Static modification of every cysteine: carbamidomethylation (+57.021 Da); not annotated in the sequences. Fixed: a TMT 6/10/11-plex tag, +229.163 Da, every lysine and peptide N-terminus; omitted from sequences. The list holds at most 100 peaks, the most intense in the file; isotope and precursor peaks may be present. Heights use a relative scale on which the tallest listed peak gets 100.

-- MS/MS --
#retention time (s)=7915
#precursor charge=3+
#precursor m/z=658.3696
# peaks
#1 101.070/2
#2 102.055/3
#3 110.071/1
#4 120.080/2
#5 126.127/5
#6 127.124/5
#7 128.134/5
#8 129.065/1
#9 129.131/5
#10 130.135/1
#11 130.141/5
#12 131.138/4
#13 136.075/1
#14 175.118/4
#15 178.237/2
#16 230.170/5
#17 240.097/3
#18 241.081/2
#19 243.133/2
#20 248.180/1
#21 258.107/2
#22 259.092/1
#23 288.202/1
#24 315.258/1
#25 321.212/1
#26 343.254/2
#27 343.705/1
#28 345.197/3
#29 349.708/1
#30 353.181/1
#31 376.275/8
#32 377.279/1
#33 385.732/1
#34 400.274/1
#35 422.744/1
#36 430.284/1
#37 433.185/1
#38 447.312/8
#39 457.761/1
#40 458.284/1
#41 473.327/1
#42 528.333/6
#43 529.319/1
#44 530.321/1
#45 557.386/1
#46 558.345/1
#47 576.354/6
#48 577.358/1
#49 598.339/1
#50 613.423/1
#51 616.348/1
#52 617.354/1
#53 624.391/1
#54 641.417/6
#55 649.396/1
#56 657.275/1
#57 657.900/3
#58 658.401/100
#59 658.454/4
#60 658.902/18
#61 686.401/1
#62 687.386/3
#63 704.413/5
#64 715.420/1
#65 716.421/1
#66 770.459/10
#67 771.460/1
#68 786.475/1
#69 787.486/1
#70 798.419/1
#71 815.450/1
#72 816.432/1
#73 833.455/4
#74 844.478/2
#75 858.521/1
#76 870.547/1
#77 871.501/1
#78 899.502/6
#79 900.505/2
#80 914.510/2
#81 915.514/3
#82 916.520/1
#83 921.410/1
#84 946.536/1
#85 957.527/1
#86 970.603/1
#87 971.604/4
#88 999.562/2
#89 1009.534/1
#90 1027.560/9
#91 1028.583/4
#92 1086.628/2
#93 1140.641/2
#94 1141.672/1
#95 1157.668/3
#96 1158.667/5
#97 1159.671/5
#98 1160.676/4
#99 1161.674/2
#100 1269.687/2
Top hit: IGQLEEQLEQEAK [99%]
Modifications: only the fixed ones
Elemental formula: C80[13C]8H147N19[15N]2O29
Error: -0.7 ppm
Intensity explained: 41%
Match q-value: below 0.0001
Protein: Myosin heavy chain 10 (MYH10, A0ABI7Z1Y0)
Residues: 1844-1856
Taxon: Felis catus
Precursor neutral mass: 1972.087 Da
Identified fragments: 376.275 y1, 447.312 y2, 576.354 y3, 704.413 y4, 833.455 y5, 946.536 y6, 343.254 b1, 400.274 b2, 528.333 b3, 641.417 b4, 770.459 b5, 899.502 b6, 1027.560 b7, 1140.641 b8, 1269.687 b9, 430.284 y2-NH3, 558.345 y3-H2O, 686.401 y4-H2O, 687.386 y4-NH3, 343.705 y4-H2O++, 815.450 y5-H2O, 816.432 y5-NH3, 624.391 b4-NH3, 315.258 a1, 613.423 a4, 871.501 a6, 999.562 a7, 240.097 int(EQ-H2O), 241.081 int(EE-H2O), 243.133 int(LE), 258.107 int(EQ), 259.092 int(EE), 101.070 imm Q, 102.055 imm E, 230.170 tag ion, 126.127 tag reporter, 127.124 tag reporter, 128.134 tag reporter, 129.131 tag reporter, 130.135 tag reporter, 130.141 tag reporter, 131.138 tag reporter, 377.279 y1 iso1, 577.358 y3 iso1, 771.460 b5 iso1, 900.505 b6 iso1
Probable second peptide in the scan: DLASVQALLR, 2+, precursor 657.90. Ions: 175.118 y1, 288.202 y2, 458.284 b2, 529.319 b3, 616.348 b4, 715.420 b5, 914.510 b7, 970.603 y9

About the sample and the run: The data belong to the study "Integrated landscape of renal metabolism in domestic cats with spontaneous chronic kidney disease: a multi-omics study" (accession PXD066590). Sample source (organism): Felis catus. The sample: material: kidney cortex. Protease for the digest: trypsin. The data come from Orbitrap Fusion Lumos.